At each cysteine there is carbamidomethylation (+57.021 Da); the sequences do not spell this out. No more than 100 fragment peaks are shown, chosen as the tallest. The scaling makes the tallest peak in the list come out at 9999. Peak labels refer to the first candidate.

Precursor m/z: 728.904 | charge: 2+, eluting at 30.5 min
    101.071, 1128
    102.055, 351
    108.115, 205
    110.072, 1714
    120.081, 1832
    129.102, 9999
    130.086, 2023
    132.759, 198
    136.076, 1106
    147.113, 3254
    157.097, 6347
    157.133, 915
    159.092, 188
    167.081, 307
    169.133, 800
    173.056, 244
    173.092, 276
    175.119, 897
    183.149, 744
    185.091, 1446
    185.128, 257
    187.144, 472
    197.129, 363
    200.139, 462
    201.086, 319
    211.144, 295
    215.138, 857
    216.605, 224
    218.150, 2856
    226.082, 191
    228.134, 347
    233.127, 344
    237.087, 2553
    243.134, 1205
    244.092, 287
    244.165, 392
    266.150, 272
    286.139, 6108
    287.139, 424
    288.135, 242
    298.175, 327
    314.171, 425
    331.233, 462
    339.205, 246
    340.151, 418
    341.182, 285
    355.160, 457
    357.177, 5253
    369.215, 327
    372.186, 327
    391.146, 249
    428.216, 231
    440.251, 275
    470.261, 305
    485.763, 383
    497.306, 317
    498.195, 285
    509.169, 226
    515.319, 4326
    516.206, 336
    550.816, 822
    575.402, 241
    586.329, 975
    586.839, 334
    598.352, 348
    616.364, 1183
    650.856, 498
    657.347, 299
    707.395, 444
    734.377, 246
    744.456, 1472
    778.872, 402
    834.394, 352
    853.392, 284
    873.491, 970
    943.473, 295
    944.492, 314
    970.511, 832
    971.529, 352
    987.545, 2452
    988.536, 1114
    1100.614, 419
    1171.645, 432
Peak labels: [(102.055, "immonium E"), (129.102, "a1"), (130.086, "y1-NH3"), (147.113, "y1"), (157.097, "b1"), (157.133, "internal AL-CO"), (167.081, "internal PS-H2O"), (173.092, "internal EA-CO"), (185.091, "internal PS"), (185.128, "internal AL"), (200.139, "y2-H2O"), (201.086, "internal EA"), (218.150, "y2"), (226.082, "internal NE-H2O"), (228.134, "internal LN"), (244.092, "internal NE"), (286.139, "b2"), (298.175, "internal PSL"), (314.171, "internal EAL"), (331.233, "y3"), (357.177, "b3"), (369.215, "internal PSLA"), (372.186, "internal NEK"), (428.216, "internal EALN"), (470.261, "b4"), (485.763, "y9-NH3++"), (497.306, "y5-H2O"), (515.319, "y5"), (550.816, "y10++"), (586.329, "y11++"), (598.352, "y6-H2O"), (616.364, "y6"), (650.856, "y12++"), (744.456, "y7"), (873.491, "y8"), (970.511, "y9-NH3"), (987.545, "y9"), (1100.614, "y10")]
Call: [Carbamyl]-IEALNEKTPSLAK [99%]
Modifications: carbamylation on the N-terminus; Elemental formula: C63H109N17O22; Backbone bonds with an ion: 11 of 12; Source protein: Spectrin alpha chain, erythrocytic 1 (SPTA1, P02549); Location: 1903-1915; Species: Homo sapiens

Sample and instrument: The sample was obtained from Homo sapiens. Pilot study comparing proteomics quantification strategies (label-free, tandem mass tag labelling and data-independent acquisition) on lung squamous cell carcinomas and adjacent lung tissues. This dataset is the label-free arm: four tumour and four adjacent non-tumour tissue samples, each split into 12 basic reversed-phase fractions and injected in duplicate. Recorded for this sample: material: lung tissue; clinical group: adjacent non-tumor lung; method: label-free LC-MS/MS, Q Exactive, basic reversed-phase fractionation; fraction: bRPLC fraction 03. Proteins were proteolysed with trypsin. Dissociation method: HCD.